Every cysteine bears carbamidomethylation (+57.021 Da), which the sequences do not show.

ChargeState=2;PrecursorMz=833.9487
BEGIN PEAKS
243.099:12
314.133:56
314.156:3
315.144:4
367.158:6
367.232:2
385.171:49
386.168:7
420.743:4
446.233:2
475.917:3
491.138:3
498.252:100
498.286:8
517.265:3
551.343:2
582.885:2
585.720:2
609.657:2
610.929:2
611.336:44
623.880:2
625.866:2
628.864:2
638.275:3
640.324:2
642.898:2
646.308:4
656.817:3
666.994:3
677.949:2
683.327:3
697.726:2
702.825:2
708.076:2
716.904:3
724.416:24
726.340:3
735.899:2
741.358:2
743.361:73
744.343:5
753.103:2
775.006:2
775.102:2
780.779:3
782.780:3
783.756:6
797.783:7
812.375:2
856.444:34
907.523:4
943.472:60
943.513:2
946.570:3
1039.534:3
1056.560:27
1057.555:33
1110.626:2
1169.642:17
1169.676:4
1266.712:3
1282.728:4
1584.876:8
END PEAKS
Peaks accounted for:
  243.099 b2
  314.133 b3
  367.158 b4-H2O
  385.171 b4
  446.233 y4
  498.252 b5
  517.265 y5
  611.336 b6
  646.308 y6
  724.416 b7
  726.340 y7-NH3
  743.361 y7
  856.444 y8
  943.472 y9
  1039.534 y10-NH3
  1056.560 y10
  1057.555 y10 iso1
  1169.642 y11
  1282.728 y12
Candidate: [+42.0106]-AEAALLLSLPEAAAER (99%)
Mods: acetylation on the N-terminus
Molecular formula: C73H123N19O25
Calculated monoisotopic mass: 1665.8938 Da
Error: -6.5 ppm
Cleavages seen: 11 of 15
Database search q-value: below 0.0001
Source protein: Conserved oligomeric Golgi complex subunit 3 (COG3, E1BGA6)
Residues: 2-17
Organism: Bos taurus
Order taken from the database: A1-E2, A13-R16

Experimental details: Species sampled: Bos taurus. Conditions of this sample: strain: Holstein (donor dams); material: pooled embryos; setting: developed in vivo; time: blastocyst. The protein sample was treated with trypsin for digestion. The data come from timsTOF Pro.